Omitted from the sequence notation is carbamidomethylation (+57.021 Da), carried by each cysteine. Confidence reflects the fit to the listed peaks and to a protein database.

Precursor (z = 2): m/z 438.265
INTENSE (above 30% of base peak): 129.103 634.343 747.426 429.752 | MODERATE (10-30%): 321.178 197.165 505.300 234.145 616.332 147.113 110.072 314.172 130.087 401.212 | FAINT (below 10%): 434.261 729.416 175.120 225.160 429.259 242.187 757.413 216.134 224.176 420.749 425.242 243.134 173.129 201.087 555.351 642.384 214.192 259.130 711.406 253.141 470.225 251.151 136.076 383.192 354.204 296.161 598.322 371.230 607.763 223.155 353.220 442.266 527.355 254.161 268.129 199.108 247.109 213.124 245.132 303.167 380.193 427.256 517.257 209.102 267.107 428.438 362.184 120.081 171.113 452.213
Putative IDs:
- KIEALSSK	high, 99%
Modified residues: none; Chemical formula: C38H70N10O13; Explained intensity: 82%; Bonds covered: 7 of 7; Taxon: Homo sapiens; Order not shown by the fragments: none
Annotation: 129.103 -> y1-18; 130.087 -> y1-17; 147.113 -> y1; 201.087 -> internal EA; 213.124 -> b4-17(2+); 214.192 -> a2; 216.134 -> y2-18; 224.176 -> b2-18; 225.160 -> b2-17; 234.145 -> y2; 242.187 -> b2; 243.134 -> internal IE; 296.161 -> internal IEA-18; 303.167 -> y3-18; 314.172 -> internal IEA; 321.178 -> y3; 353.220 -> b3-18; 354.204 -> b3-17; 371.230 -> b3; 425.242 -> b4-17; 427.256 -> internal IEAL; 429.259 -> precursor-18(2+); 429.752 -> precursor-17(2+); 434.261 -> y4; 442.266 -> b4; 505.300 -> y5; 527.355 -> a5; 555.351 -> b5; 616.332 -> y6-18; 634.343 -> y6; 642.384 -> b6; 711.406 -> b7-18; 729.416 -> b7; 747.426 -> y7

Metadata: Sample organism: Homo sapiens. Fragmentation was done with HCD.